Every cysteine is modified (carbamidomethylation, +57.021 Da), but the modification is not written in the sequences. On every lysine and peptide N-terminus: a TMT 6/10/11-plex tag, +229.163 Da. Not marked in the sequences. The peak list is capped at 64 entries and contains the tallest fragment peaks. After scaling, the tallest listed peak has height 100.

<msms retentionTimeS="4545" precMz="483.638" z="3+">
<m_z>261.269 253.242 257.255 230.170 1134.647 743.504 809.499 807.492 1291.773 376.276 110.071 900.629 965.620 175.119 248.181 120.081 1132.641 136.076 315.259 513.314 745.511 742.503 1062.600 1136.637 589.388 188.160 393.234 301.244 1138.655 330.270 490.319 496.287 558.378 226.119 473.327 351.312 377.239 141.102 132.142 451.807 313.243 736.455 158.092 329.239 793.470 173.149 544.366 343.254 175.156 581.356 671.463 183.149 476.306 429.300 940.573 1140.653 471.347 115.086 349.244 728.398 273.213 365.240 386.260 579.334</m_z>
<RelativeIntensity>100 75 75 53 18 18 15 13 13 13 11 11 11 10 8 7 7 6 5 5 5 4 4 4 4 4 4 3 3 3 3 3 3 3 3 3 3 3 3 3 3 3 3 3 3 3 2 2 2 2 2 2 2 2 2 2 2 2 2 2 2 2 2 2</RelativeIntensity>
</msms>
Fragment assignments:
- y1 +R, 175.119
- y4 +PQL, 513.314
- b1 +Y, 393.234
- b3 +VS, 579.334
- b6 2+ +KPQ, 581.356
- y1-NH3, 158.092
- y4-NH3, 496.287
- y6-NH3, 940.573
- a1, 365.240
- imm. Y, 136.076
- cleaved tag, 230.170
Proposed peptide: YVSKPQLR (0.90)
Chemical formula: C61[13C]8H115N15[15N]2O16; Intensity explained: 15%; Bond coverage: 5 of 7; Protein match: Collagen, type VI, alpha (MGAL_10B022863, A0A8B6H779); Precursor neutral mass: 1447.892 Da; Order not shown by the fragments: V2-S3, P5-Q6

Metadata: Organism(s): Mytilus galloprovincialis. Sample conditions: run type: fraction series; material: gills; mixed conditions: control, solvent control (acetone) and TDCPP 10 µg/L at 7 and 28 days; extract: high pH reversed-phase peptide fraction; fraction: fraction 7. The proteins had been digested by trypsin. Instrument = LTQ Orbitrap Elite.